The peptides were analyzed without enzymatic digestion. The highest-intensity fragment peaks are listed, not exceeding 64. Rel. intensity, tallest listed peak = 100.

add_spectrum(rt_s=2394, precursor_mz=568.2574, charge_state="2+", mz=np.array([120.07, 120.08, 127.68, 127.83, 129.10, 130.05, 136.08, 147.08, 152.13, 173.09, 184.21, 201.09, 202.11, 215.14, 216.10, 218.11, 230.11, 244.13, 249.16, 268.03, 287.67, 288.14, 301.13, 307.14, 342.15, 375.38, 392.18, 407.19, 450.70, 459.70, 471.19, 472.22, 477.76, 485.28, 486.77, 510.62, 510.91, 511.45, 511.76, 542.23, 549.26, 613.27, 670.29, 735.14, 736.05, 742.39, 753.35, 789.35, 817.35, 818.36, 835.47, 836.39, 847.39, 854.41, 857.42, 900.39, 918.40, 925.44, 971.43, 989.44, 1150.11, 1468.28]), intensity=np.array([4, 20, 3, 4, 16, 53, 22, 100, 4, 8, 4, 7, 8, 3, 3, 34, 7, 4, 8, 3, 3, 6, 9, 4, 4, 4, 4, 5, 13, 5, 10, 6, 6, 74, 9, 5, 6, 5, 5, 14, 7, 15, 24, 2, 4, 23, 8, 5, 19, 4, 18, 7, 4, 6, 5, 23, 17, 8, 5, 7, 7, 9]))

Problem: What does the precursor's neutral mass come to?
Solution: The expression (m/z − 1.00728) × 2 evaluates to 1134.500 Da.

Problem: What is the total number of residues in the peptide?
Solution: 11 residues long.

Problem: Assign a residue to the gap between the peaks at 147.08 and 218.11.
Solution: A difference of 71.03 is observed; it matches alanine (A), residue mass 71.04.

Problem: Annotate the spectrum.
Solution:
Imm-F 120.08
y1-NH3 130.05
y1 147.08
int. TA 173.09
y2-NH3 201.09
y2 218.11
b3 342.15
b4-CH4SO 407.19
b4 471.19
b5 542.23
b6-CH4SO 549.26
b6 613.27
b7 670.29
b8-CH4SO 753.35
b9-CH4SO 854.41
b9-H2O 900.39
b9 918.40
b10-CH4SO 925.44
b10-H2O 971.43
b10 989.44

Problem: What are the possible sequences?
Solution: PPM(+15.99)EAAGFTAQ 0.99

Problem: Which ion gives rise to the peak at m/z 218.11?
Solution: m/z: 218.11 | Ion: y2 | Description: the last 2 residues (AQ), charge 1+

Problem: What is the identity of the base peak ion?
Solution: Assignment for m/z 147.08: y1, i.e. the last residue (Q), charge 1+.